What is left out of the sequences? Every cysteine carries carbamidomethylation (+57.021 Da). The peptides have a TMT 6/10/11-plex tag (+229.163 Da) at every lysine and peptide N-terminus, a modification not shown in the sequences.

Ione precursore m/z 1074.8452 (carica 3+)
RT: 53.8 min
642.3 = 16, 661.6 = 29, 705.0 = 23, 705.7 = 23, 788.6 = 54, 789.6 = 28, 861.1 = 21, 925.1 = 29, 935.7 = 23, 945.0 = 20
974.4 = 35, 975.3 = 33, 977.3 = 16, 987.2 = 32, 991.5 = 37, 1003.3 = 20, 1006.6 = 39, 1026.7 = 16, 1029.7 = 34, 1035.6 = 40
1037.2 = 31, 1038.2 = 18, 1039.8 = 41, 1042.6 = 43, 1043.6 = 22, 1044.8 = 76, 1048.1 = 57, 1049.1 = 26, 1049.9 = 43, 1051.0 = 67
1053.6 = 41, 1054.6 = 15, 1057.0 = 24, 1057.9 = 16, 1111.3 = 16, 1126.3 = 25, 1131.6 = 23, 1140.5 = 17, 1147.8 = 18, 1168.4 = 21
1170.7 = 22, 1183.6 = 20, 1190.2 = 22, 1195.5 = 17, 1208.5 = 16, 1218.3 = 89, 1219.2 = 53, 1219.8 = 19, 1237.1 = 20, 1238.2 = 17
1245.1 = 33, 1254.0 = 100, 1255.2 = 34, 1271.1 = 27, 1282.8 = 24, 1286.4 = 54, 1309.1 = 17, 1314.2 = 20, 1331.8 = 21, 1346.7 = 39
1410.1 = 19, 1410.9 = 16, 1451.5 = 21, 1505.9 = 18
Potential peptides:
- GTLPGRVPADQSPAGSGAY(ph)EDVAGGAQTGGLG [moderate]
Measured neutral mass: 3221.514 Da
Peaks accounted for: y10 788.6, y13 1131.6, b11²⁺ 661.6, b12²⁺ 705.0, b13 1505.9, b16²⁺ 861.1, b18²⁺ 925.1, b20²⁺ 1111.3, b21²⁺ 1168.4, b22²⁺ 1218.3, b23²⁺ 1254.0, b27²⁺ 1410.1, y8-H2O 642.3, y10 13C 789.6

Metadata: The sample material stems from Homo sapiens. The sample: material: washed platelets; clinical group: healthy; extract: phosphotyrosine immunoaffinity enriched peptides. The digest was prepared with trypsin. Measured on Orbitrap Fusion ETD (CID). Fragment masses are of low resolution, good to about 0.5 m/z.